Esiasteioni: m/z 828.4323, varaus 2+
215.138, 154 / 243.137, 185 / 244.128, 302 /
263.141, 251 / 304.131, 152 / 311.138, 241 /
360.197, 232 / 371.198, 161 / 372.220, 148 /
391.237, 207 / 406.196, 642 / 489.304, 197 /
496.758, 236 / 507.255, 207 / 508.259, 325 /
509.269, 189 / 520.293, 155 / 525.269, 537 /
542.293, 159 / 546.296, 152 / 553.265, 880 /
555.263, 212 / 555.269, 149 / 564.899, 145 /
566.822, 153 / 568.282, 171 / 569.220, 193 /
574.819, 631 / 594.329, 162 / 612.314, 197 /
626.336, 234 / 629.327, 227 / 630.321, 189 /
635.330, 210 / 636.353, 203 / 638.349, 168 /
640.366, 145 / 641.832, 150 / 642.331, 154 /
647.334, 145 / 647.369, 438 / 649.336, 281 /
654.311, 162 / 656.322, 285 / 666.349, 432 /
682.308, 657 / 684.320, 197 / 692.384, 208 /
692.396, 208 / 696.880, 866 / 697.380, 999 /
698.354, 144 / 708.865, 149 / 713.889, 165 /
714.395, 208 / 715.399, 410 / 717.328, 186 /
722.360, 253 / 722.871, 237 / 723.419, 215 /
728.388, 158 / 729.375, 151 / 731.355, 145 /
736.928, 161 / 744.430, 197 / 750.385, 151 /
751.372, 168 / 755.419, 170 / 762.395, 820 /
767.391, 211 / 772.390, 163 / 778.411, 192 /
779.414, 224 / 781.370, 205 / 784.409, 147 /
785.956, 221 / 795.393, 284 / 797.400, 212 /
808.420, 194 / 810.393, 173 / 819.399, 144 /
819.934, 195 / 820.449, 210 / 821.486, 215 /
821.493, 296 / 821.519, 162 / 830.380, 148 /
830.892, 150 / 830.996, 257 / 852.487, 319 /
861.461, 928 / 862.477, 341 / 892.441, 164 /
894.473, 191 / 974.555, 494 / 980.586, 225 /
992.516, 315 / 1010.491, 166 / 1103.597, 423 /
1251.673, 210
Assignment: LEYFEIVDGTTLQK
Confidence: high, 99%
Other contenders: n/a
Theoretical neutral mass: 1654.8454 Da
Precursor mass error: +2.8 ppm
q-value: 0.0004
Protein: Pantothenate synthetase (panC, A0AAE4LQM5)
Taxon: Phocaeicola dorei
Observed mass: 1654.850 Da
Peak assignments:
861.461,y8
553.265,b4
762.395,y7
682.308,b5
406.196,b3
525.269,a4
974.555,y9
647.369,y6
1103.597,y10
795.393,b6
489.304,y4
569.220,internal-EYFE
894.473,b7
243.137,b2
654.311,a5
215.138,a2
698.354,y12-18^2+

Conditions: The sample was sourced from Phocaeicola dorei CL02T00C15. Experimental condition: strain: CL02T00C15; medium: SAB+ broth. The proteins had been digested by trypsin. Spectra were acquired on timsTOF Pro.